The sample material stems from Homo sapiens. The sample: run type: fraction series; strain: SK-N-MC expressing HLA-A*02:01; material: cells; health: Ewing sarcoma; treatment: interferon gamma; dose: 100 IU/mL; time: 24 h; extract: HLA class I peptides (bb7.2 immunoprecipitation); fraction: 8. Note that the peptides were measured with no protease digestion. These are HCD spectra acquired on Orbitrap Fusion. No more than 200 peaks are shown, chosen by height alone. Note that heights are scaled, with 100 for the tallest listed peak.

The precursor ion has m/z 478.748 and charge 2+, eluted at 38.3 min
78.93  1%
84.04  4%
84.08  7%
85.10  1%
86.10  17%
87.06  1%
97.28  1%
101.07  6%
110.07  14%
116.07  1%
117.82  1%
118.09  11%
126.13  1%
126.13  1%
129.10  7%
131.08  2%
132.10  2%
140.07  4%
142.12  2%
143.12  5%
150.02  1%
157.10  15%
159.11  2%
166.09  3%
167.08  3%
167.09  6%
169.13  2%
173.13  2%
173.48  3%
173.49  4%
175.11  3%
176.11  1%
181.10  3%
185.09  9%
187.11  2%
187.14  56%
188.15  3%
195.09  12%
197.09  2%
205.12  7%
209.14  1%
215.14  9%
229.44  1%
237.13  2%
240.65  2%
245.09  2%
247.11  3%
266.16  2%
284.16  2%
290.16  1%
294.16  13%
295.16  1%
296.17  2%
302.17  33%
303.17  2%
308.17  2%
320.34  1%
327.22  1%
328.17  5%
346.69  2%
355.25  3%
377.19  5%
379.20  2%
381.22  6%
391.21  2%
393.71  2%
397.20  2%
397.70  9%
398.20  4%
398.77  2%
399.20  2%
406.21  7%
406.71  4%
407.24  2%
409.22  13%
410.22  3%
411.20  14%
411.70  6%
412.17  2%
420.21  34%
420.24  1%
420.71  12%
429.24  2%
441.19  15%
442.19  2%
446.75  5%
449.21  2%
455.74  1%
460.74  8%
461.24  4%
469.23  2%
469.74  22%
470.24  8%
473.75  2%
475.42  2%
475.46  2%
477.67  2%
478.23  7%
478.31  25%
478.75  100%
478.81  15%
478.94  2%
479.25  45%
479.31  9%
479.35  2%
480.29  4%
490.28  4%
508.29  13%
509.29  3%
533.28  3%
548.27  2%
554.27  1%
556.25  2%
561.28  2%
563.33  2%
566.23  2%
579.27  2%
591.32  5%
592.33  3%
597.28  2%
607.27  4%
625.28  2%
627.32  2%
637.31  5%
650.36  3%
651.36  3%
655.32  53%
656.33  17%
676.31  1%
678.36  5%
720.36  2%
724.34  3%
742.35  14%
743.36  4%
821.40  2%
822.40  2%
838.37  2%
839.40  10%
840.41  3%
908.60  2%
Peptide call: TLGHVM[Oxidation]PSV
Est. probability: 0.99
Mods: oxidation on M6 | Elemental formula: C41H69N11O13S | Bonds covered: 6 of 8 | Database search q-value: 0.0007 | Source protein: Zinc fingers and homeoboxes protein 2 (ZHX2, Q9Y6X8) | Position in protein: 238-246 | Residues whose order the peaks leave open: T1-L2, G3-H4
Annotated peaks:
immonium L/I 86.10
immonium H 110.07
y1 118.09
int PS-28 157.10
int PS-18 167.08
int GH-28 167.09
int PS 185.09
y2-18 187.11
a2 187.14
a2+i 188.15
int GH 195.09
y2 205.12
int HV-28 209.14
b2 215.14
int HV 237.13
int M[Oxidation]P 245.09
int VM[Oxidation] 247.11
y3-18 284.16
int GHV 294.16
int GHV+i 295.16
y3 302.17
y3+i 303.17
int LGH 308.17
b6(2+) 328.17
a4 381.22
b4-18 391.21
int LGHV 407.24
b4 409.22
b4+i 410.22
b8-18(2+) 411.20
b8-18(2+)+i 411.70
b8(2+) 420.21
b8(2+)+i 420.71
int GHVM[Oxidation] 441.19
int GHVM[Oxidation]+i 442.19
parent-64(2+) 446.75
y4 449.21
parent-18(2+) 469.74
parent-18(2+)+i 470.24
parent(2+) 478.75
parent(2+)+i 479.25
a5 480.29
b5-18 490.28
b5 508.29
b5+i 509.29
y5 548.27
b6-64 591.32
b6-64+i 592.33
a6 627.32
b6-18 637.31
b6 655.32
b6+i 656.33
y7-64 678.36
y7-18 724.34
y7 742.35
y7+i 743.36
b8-18 821.40
b8-18+i 822.40
b8 839.40
b8+i 840.41